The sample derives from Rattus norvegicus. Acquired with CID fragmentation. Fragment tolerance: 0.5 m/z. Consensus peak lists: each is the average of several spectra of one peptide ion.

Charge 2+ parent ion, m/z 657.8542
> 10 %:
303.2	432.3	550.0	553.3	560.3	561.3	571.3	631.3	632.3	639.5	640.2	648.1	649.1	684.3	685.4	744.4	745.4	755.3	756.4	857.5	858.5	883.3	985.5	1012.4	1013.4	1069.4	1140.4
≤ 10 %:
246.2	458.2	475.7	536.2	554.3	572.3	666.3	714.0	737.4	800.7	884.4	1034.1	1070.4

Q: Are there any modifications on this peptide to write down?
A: None.

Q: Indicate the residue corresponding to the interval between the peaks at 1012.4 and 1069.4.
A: The two peaks differ by 57.0; this matches glycine (G), residue mass 57.0.

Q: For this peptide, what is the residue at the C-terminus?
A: Arginine [R].

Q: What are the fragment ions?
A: y2+ at 246.2, y3+ at 303.2, y4+ at 432.3, b4+ at 458.2, y10++ at 550.0, b5-H2O+ at 553.3, y5+ at 560.3, y5+ isotope at 561.3, b5+ at 571.3, b5+ isotope at 572.3, y6+ at 631.3, y6+ isotope at 632.3, precursor-H2O++ at 649.1, b6-H2O+ at 666.3, b6+ at 684.3, b6+ isotope at 685.4, b7-H2O+ at 737.4, y7+ at 744.4, y7+ isotope at 745.4, b7+ at 755.3, b7+ isotope at 756.4, y8+ at 857.5, y8+ isotope at 858.5, b8+ at 883.3, b8+ isotope at 884.4, y9+ at 985.5, b9+ at 1012.4, b9+ isotope at 1013.4, b10+ at 1069.4, b10+ isotope at 1070.4, b11+ at 1140.4

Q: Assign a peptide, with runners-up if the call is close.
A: {"DTLQILAQEGAR": "very high"}

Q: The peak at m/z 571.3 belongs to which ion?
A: m/z 571.3 is labelled b5+, which refers to the first 5 residues (DTLQI), charge 1+.

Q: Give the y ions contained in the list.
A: y2, y3, y4, y5, y6, y7, y8, y9 and y10.

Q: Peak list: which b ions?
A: b4, b5, b6, b7, b8, b9, b10 and b11.

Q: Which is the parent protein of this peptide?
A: Glutathione hydrolase 1 proenzyme (Ggt1, P07314), residues 214 to 225.